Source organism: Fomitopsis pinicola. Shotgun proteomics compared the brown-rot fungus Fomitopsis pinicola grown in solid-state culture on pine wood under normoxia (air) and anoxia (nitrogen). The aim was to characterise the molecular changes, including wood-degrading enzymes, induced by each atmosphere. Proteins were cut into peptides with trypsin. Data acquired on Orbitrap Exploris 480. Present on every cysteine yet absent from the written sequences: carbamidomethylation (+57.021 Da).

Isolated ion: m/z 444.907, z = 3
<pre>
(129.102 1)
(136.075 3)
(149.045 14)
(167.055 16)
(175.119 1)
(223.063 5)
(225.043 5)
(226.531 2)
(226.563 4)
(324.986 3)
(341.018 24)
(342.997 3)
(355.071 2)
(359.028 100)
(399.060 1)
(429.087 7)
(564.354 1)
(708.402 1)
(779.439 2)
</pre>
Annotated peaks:
ion	m/z
y1	175.119
y6	708.402
y7	779.439
Y immonium	136.075
Matches:
- VYGPHASVLYAR 0.90
Modifications: none
Elemental formula: C62H93N17O16
Calculated monoisotopic mass: 1331.6986 Da
Bond coverage: 3 of 11
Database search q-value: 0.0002